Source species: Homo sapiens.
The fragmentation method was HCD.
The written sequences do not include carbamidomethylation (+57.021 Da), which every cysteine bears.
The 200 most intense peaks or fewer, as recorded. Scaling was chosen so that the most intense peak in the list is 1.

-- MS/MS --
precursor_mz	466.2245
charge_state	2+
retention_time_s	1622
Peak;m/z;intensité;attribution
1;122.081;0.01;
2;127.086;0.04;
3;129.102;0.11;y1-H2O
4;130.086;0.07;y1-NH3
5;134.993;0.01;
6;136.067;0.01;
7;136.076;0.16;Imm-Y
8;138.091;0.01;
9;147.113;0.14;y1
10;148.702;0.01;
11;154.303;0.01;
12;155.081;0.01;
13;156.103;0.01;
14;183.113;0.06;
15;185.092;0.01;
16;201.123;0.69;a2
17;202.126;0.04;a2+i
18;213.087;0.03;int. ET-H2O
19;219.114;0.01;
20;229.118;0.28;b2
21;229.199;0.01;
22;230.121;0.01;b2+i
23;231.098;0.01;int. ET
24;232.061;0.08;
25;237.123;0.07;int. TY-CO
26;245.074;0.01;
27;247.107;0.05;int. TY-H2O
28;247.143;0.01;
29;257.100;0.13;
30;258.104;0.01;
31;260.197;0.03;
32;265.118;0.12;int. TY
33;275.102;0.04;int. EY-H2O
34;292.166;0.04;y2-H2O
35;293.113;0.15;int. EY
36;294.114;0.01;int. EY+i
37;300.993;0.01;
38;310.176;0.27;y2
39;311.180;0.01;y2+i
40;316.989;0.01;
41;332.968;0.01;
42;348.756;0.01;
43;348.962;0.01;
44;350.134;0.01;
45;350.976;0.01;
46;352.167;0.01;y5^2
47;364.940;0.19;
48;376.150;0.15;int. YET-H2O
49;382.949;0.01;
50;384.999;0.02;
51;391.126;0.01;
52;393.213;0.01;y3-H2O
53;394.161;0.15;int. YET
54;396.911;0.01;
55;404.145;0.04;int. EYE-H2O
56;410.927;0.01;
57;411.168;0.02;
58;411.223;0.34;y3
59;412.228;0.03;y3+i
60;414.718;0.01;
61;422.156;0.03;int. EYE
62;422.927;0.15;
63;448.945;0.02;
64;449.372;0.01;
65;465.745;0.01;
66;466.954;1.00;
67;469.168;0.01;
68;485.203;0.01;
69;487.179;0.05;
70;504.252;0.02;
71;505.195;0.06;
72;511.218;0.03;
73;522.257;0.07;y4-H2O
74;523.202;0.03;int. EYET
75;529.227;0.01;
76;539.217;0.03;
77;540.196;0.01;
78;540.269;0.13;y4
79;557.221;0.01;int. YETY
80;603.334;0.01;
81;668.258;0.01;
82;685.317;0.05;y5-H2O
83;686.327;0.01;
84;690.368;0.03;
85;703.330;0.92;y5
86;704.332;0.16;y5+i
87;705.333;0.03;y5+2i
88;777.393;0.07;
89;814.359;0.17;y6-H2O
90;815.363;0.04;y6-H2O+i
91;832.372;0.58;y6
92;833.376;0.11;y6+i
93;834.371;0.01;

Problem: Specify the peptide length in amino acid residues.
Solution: Length: 7 residues.

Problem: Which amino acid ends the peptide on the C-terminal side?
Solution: Lysine, i.e. K.

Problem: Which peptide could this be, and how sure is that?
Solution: VEYETYK
Posterior probability: 99%

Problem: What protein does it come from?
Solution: RNA-binding protein 8A (RBM8A, Q9Y5S9), residues 119 to 125.

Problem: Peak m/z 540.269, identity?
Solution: That's y4 at m/z 540.269, in other words the last 4 residues (ETYK), charge 1+.

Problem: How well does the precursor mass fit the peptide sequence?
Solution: A theoretical m/z of 466.2240 puts the error at +1.1 ppm.